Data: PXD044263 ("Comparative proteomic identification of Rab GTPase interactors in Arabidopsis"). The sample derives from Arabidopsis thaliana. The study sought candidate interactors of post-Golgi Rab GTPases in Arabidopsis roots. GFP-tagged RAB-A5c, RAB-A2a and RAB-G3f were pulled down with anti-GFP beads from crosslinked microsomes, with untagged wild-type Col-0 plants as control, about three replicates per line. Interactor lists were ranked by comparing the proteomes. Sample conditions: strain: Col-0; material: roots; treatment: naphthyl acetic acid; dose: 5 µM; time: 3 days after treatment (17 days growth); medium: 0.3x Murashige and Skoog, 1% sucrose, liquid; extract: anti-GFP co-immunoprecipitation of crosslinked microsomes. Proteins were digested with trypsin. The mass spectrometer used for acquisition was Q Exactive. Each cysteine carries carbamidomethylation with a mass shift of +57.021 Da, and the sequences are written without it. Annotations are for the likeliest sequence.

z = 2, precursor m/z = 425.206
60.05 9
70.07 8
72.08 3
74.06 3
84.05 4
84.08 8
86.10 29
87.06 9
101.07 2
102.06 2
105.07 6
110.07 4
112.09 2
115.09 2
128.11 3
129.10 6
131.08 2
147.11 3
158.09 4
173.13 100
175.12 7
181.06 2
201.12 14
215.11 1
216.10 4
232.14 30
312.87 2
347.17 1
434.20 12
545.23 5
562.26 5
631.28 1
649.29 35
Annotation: 173.13: a2, 649.29: y6, 232.14: y2, 86.10: Imm-L/I, 201.12: b2, 434.20: y4, 60.05: a1, 175.12: y1, 545.23: y5-NH3, 562.26: y5, 216.10: internal SQ, 84.05: Imm-Q-NH3, 158.09: y1-NH3, 101.07: Imm-Q, 112.09: Imm-R-NH3, 215.11: y2-NH3, 631.28: y6-H2O, 347.17: y3
Suggested sequence: SLSQSDGR
Assignment confidence: 99%
Modified residues: none | Theoretical neutral mass: 848.3988 Da | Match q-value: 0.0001 | Observed mass: 848.397 Da